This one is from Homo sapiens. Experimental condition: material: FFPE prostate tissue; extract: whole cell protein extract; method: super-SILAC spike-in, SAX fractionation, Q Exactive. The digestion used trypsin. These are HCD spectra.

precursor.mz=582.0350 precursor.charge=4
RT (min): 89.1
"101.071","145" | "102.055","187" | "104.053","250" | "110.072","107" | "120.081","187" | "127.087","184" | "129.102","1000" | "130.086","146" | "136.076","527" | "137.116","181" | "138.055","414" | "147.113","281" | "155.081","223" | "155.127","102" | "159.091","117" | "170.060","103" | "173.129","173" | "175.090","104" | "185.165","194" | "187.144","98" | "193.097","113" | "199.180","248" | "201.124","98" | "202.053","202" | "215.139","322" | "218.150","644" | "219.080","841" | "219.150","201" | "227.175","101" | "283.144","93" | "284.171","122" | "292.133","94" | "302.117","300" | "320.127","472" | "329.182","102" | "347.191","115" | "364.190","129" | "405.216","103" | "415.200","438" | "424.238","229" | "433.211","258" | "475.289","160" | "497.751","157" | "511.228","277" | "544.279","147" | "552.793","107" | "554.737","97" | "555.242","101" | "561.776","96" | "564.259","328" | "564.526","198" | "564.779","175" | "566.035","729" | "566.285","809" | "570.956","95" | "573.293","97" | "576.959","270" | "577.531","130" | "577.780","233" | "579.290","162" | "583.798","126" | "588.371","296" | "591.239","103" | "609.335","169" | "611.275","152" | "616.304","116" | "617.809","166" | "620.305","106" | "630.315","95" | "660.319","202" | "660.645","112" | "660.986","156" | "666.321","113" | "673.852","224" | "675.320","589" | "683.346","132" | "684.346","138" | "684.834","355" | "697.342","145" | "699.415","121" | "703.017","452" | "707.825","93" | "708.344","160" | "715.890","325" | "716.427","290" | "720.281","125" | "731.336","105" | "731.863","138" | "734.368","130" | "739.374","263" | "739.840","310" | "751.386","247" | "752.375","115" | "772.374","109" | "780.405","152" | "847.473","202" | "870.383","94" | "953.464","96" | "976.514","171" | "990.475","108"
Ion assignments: y1 = 147.113 | y2 = 218.150 | y3 = 347.191 | y4 = 475.289 | y5 = 588.371 | y6 = 716.427 | y7 = 847.473 | y7++ = 424.238 | y8 = 976.514 | y9++ = 552.793 | y10++ = 609.335 | y11++ = 673.852 | y12++ = 739.374 | y17+++ = 703.017 | b2 = 219.080 | b5 = 591.239 | b6 = 720.281 | b9++ = 554.737 | b10++ = 611.275 | b11++ = 675.320 | b12++ = 739.840 | b16+++ = 660.319 | y1-H2O = 129.102 | y1-NH3 = 130.086 | y2-NH3 = 201.124 | y3-H2O = 329.182 | y6-NH3 = 699.415 | y9-NH3++ = 544.279 | b2-CH4SO = 155.081 | p-CH4SO++++ = 566.035 | p-H2O++++ = 577.531 | p-NH3++++ = 577.780 | imm(Q) = 101.071 | imm(E) = 102.055 | imm(M) = 104.053 | b9++ M+1 = 555.242 | p-CH4SO++++ M+1 = 566.285
Sequence: AM(+15.99)KDEEKMELQEMQLKEAK
How sure: tentative, 50%
Not ruled out: AM(+15.99)KDEEKMEIQEMQLKEAK (tentative, 50%)
These differ only by I and L, which have the same mass.
Observed mass: 2324.111 Da